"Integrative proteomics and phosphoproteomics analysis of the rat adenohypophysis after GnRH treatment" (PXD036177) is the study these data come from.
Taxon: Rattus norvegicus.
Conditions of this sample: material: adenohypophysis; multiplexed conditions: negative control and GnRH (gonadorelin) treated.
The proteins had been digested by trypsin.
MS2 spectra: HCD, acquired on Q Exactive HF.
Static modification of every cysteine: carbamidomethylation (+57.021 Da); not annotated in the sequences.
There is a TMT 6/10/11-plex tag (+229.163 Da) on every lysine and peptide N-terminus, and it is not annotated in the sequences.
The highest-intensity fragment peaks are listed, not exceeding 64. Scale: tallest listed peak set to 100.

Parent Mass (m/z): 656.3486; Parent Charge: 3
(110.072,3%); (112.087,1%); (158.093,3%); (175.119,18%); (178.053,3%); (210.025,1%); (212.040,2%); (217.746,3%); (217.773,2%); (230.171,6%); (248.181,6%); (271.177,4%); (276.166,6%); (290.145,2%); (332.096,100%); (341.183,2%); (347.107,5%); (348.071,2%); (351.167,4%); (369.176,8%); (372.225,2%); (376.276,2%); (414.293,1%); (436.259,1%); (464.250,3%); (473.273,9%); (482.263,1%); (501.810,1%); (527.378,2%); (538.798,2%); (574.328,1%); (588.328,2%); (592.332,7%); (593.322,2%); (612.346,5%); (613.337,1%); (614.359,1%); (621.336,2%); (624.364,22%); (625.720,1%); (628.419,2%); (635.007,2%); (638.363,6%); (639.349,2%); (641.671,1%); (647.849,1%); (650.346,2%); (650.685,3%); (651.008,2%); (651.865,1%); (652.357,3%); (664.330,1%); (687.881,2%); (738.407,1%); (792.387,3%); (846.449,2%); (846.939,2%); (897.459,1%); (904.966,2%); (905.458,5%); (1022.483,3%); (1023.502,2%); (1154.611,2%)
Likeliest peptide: NKEDMVQATSETR (very strong)
Modifications: only the fixed ones | Formula: C75[13C]8H141N21[15N]2O29S | Theoretical neutral mass: 1966.0195 Da | Backbone bonds with an ion: 8 of 12 | Source protein: Integrin alpha-2 (Itga2, A0A0G2K470) | Residues: 228-240 | Neutral mass: 1966.024 Da | Residues whose order the peaks leave open: N1-D4, S10-E11
Ions assigned: 175.119 y1, 276.166 y2, 664.330 y6, 792.387 y7, 1022.483 y9, 473.273 b4++, 538.798 b5++, 588.328 b6++, 652.357 b7++, 687.881 b8++, 738.407 b9++, 846.449 b11++, 158.093 y1-NH3, 650.346 p-H2O+++, 112.087 R-NH3 immonium, 230.171 tag ion, 650.685 p-H2O+++ isotope